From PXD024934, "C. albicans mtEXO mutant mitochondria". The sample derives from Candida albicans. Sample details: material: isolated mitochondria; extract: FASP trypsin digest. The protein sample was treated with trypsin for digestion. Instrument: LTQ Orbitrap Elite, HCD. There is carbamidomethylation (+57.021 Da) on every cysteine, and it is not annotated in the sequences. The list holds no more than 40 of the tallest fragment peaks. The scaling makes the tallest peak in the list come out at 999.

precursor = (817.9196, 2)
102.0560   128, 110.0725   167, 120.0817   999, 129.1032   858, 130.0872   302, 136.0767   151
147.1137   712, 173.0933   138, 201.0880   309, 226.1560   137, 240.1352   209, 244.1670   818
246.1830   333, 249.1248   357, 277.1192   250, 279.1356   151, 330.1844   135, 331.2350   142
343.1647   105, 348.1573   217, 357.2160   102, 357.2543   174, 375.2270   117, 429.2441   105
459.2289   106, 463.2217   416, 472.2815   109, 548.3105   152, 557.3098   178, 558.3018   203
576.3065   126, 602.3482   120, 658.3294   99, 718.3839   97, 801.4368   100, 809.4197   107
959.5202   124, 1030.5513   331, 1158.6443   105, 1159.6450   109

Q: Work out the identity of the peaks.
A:
147.1137,y1 +K
246.1830,y2 +V
375.2270,y3 +E
602.3482,y5 +NI
959.5202,y8 +ELD
1030.5513,y9 +A
1158.6443,y10 +K
201.0880,b2 +EA
348.1573,b3 +F
129.1032,y1-18
130.0872,y1-17
357.2160,y3-18
658.3294,b6-18
102.0560,a1
173.0933,a2
249.1248,int. FE-28
277.1192,int. FE
343.1647,int. LDN
120.0817,F immonium
1159.6450,y10 13C

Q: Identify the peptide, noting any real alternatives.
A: EAFEKAELDNIEVK, 0.99

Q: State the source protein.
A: Cytochrome b-c1 complex subunit 7, mitochondrial (QCR7, Q5ABS1), residues 113 to 126.

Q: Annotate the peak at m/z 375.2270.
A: The identity of the m/z 375.2270 peak is y3: the last 3 residues (EVK), charge 1+.